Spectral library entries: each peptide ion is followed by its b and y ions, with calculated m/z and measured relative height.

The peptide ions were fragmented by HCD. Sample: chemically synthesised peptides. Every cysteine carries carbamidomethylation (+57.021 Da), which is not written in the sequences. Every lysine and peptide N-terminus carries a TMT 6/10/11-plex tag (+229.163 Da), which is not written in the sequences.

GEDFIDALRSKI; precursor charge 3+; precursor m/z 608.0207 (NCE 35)
  132.102:1 = y1
  287.192:1 = b1
  366.750:2 = y4(2+)
  416.234:4 = b2
  423.292:2 = y5(2+)
  458.811:100 = y6(2+)
  489.360:4 = y2
  516.324:2 = y7(2+)
  531.261:27 = b3
  572.866:1 = y8(2+)
  576.392:16 = y3
  623.835:5 = b9(2+)
  646.400:25 = y9(2+)
  678.330:15 = b4
  703.914:4 = y10(2+)
  768.435:2 = y11(2+)
  791.414:3 = b5
  906.441:28 = b6
  977.478:5 = b7

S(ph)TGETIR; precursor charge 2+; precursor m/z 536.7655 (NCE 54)
  175.119:100 = y1
  288.203:12 = y2
  389.251:17 = y3
  555.238:3 = b3
  575.315:7 = y5
  676.362:4 = y6
  684.280:2 = b4

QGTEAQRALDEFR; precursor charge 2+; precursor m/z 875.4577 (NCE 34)
  175.119:82 = y1
  322.187:100 = y2
  358.229:30 = b1
  415.250:7 = b2
  451.230:90 = y3
  516.298:14 = b3
  553.291:7 = y9(2+)
  566.257:8 = y4
  645.341:35 = b4
  650.346:35 = b10(2+)
  679.341:6 = y5
  714.868:13 = b11(2+)
  716.378:16 = b5
  750.378:15 = y6
  788.402:9 = b12(2+)
  844.436:29 = b6
  1000.537:8 = b7
  1299.685:85 = b10
  1428.728:13 = b11
  1575.797:20 = b12

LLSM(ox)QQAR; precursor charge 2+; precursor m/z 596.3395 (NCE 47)
  175.119:86 = y1
  246.156:14 = y2
  343.254:100 = b1
  374.215:10 = y3
  425.216:1 = y7(2+)
  456.338:51 = b2
  502.273:16 = y4
  543.370:58 = b3
  690.406:3 = b4
  818.464:2 = b5

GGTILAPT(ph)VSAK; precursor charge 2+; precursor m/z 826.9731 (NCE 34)
  287.192:7 = b1
  344.213:8 = b2
  376.276:37 = y1
  445.261:39 = b3
  447.313:17 = y2
  534.345:33 = y3
  558.345:59 = b4
  633.413:28 = y4
  671.429:79 = b5
  742.466:100 = b6
  839.519:3 = b7
  911.480:4 = y6
  982.517:3 = y7

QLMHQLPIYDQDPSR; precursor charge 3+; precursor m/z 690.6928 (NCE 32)
  175.119:11 = y1
  358.229:4 = b1
  359.204:52 = y3
  370.210:26 = b4(2+)
  434.239:100 = b5(2+)
  471.313:11 = b2
  474.231:1 = y4
  490.781:22 = b6(2+)
  539.307:2 = b7(2+)
  545.762:8 = y9(2+)
  595.849:3 = b8(2+)
  602.353:27 = b3
  717.316:8 = y6
  734.895:1 = b10(2+)
  739.412:33 = b4
  856.437:3 = b12(2+)
  856.925:3 = y14(2+)
  867.471:13 = b5
  880.380:22 = y7
  980.555:9 = b6
  993.464:8 = y8
  1090.516:73 = y9
  1203.600:9 = y10

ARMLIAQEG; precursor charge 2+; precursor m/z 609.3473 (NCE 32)
  205.082:6 = y2
  301.207:17 = b1
  333.140:9 = y3
  351.220:9 = b4(2+)
  404.178:4 = y4
  407.762:24 = b5(2+)
  443.281:29 = b6(2+)
  507.310:91 = b7(2+)
  571.831:100 = b8(2+)
  588.349:4 = b3
  701.433:7 = b4
  814.517:15 = b5
  885.554:19 = b6
  1013.613:11 = b7

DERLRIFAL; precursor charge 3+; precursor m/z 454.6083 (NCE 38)
  132.102:19 = y1
  203.139:9 = y2
  315.674:6 = b3(2+)
  345.197:100 = b1
  372.216:1 = b4(2+)
  444.793:11 = y7(2+)
  450.267:4 = b5(2+)
  474.240:3 = b2
  509.314:66 = y8(2+)
  580.343:3 = b7(2+)
  619.393:3 = y5
  732.477:4 = y6

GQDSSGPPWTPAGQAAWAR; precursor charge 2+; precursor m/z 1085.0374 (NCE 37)
  175.119:25 = y1
  246.156:10 = y2
  287.192:16 = b1
  415.250:19 = b2
  503.272:10 = y4
  530.277:100 = b3
  574.310:10 = y5
  617.309:23 = b4
  704.341:36 = b5
  704.860:10 = y13(2+)
  733.370:9 = y14(2+)
  759.390:12 = y7
  761.363:50 = b6
  858.415:20 = b7
  927.480:72 = y9
  1028.527:15 = y10
  1141.548:16 = b9
  1214.607:11 = y11
  1242.595:14 = b10
  1311.659:11 = y12
  1408.712:9 = y13
  1465.734:11 = y14
  1639.798:11 = y16

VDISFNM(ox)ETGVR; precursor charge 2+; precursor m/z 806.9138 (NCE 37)
  175.119:38 = y1
  274.187:3 = y2
  329.239:30 = b1
  331.209:17 = y3
  432.257:38 = y4
  444.266:100 = b2
  557.350:24 = b3
  561.299:10 = y5
  644.382:31 = b4
  791.450:20 = b5
  905.493:35 = b6
  1052.528:2 = b7
  1056.478:2 = y9
  1169.562:3 = y10
  1284.589:3 = y11

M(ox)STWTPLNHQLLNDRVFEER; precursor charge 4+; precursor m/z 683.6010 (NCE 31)
  175.119:14 = y1
  304.162:23 = y2
  377.206:2 = b1
  418.225:11 = y6(2+)
  464.238:1 = b2
  475.738:2 = y7(2+)
  519.271:14 = y12(3+)
  532.760:1 = y8(2+)
  557.285:10 = y13(3+)
  565.285:20 = b3
  580.273:3 = y4
  589.302:7 = y9(2+)
  594.980:2 = y14(3+)
  627.331:65 = y15(3+)
  645.844:20 = y10(2+)
  657.329:7 = b9(2+)
  679.341:35 = y5
  685.021:2 = b15(3+)
  709.873:29 = y11(2+)
  721.358:5 = b10(2+)
  751.365:25 = b4
  777.900:2 = b11(2+)
  778.402:37 = y12(2+)
  810.081:7 = b18(3+)
  835.442:55 = y6
  852.412:38 = b5
  853.095:2 = b19(3+)
  891.966:16 = y14(2+)
  940.492:100 = y15(2+)
  991.016:11 = y16(2+)
  1062.549:5 = b7
  1084.056:2 = y17(2+)
  1176.592:6 = b8
  1177.596:4 = y9

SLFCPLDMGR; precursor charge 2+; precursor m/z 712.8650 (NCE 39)
  175.119:23 = y1
  232.140:5 = y2
  317.202:26 = b1
  363.181:100 = y3
  430.286:22 = b2
  478.208:5 = y4
  577.355:21 = b3
  688.345:10 = y6
  737.385:22 = b4
  848.375:5 = y7
  947.522:2 = b6
  995.444:7 = y8
  1062.549:14 = b7
  1108.528:4 = y9

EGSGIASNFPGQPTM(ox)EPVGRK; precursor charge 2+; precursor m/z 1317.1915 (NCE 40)
  359.213:54 = b1
  376.276:35 = y1
  416.234:19 = b2
  503.266:34 = b3
  532.377:5 = y2
  560.288:100 = b4
  589.398:16 = y3
  673.372:83 = b5
  744.409:61 = b6
  785.519:82 = y5
  831.441:35 = b7
  914.562:13 = y6
  945.484:95 = b8
  1092.552:47 = b9
  1246.627:12 = b11
  1259.698:3 = y9
  1374.685:9 = b12

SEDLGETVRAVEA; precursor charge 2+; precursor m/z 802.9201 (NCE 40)
  219.098:4 = y2
  317.202:22 = b1
  318.166:2 = y3
  446.245:19 = b2
  545.304:8 = y5
  561.272:100 = b3
  608.822:22 = b9(2+)
  644.373:11 = y6
  674.356:30 = b4
  693.875:5 = b11(2+)
  731.377:32 = b5
  745.420:20 = y7
  758.396:9 = b12(2+)
  860.420:49 = b6
  874.463:2 = y8
  931.484:14 = y9
  961.468:27 = b7
  1044.568:53 = y10
  1060.536:7 = b8
  1159.595:9 = y11
  1288.638:6 = y12